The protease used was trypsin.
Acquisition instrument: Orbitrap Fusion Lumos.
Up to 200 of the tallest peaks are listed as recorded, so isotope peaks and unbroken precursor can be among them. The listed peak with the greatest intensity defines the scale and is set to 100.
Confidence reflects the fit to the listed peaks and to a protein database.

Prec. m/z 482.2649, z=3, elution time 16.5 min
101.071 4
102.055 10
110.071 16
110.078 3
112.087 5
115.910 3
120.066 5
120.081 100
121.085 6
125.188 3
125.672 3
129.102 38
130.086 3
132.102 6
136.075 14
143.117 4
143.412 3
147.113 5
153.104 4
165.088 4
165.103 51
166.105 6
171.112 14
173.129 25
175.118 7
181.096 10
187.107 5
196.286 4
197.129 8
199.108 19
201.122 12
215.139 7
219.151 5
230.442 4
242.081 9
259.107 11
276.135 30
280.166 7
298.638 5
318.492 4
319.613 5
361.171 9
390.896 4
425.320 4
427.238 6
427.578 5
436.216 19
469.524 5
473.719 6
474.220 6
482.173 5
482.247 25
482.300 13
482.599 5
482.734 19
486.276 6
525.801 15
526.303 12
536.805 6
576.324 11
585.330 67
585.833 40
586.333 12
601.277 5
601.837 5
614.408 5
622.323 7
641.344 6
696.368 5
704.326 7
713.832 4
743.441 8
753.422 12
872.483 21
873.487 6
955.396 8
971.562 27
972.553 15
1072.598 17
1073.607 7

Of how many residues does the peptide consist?
Residue count: 12.

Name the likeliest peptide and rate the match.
{"FQPTVEERPLKT": "firm, 99%"}

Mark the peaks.
120.081 = immonium F; 585.330 = y10(2+); 585.833 = y10(2+) 13C; 276.135 = b2; 971.562 = y8; 173.129 = internal TV-CO; 872.483 = y7; 199.108 = internal PT; 1072.598 = y9; 171.112 = internal PT-CO; 586.333 = y10(2+) 13C2; 201.122 = internal TV; 576.324 = y10-H2O(2+); 259.107 = b2-NH3; 181.096 = internal PT-H2O; 102.055 = y1-H2O; 743.441 = y6; 1073.607 = y9 13C; 873.487 = y7 13C; 486.276 = y8(2+); 536.805 = y9(2+); 121.085 = immonium F 13C; 120.066 = y1; 112.087 = immonium R-NH3; 101.071 = immonium Q

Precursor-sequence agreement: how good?
Using the theoretical m/z of 482.2647, one obtains an error of +0.5 ppm.

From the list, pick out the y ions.
y1, y6, y7, y8, y9 and y10.

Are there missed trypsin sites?
Count: 1. Location: after K11.